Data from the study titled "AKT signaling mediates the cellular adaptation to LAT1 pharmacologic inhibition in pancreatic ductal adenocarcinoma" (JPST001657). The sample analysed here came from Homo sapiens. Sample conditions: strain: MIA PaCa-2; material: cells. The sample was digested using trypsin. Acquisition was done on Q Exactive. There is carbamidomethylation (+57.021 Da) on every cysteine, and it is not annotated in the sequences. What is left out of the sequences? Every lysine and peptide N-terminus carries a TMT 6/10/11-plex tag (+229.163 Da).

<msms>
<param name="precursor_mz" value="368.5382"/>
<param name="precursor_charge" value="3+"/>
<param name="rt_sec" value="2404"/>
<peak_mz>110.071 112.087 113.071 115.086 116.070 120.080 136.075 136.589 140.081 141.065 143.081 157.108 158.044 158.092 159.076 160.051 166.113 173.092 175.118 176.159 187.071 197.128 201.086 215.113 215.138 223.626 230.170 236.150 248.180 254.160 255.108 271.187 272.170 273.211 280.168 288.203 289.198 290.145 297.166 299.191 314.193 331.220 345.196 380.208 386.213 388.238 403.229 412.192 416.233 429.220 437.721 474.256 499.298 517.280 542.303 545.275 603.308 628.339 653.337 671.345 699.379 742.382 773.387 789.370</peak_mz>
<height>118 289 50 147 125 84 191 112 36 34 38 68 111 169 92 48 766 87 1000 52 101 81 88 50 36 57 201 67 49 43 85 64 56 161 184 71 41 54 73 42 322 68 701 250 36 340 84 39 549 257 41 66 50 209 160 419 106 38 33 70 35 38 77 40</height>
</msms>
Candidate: DAELDRR (99%)
Elemental formula: C42[13C]4H79N14[15N]O16 | Calculated monoisotopic mass: 1102.5934 Da | Precursor mass error: -0.5 ppm | Intensity explained: 69% | Cleavages seen: 6 of 6 | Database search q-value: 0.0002 | Source protein: Coiled-coil domain-containing protein 9B (CCDC9B, Q6ZUT6) | Precursor neutral mass: 1102.593 Da | Stretches of unproven order: none
Labelled peaks:
175.118	y1
331.220	y2
166.113	y2++
223.626	y3++
280.168	y4++
380.208	y6++
345.196	b1
416.233	b2
545.275	b3
773.387	b5
157.108	y1-H2O
158.092	y1-NH3
314.193	y2-NH3
429.220	y3-NH3
215.113	y3-NH3++
542.303	y4-NH3
671.345	y5-NH3
742.382	y6-NH3
388.238	a2
517.280	a3
173.092	internal AE-CO
201.086	internal AE
112.087	imm R-NH3
230.170	intact tag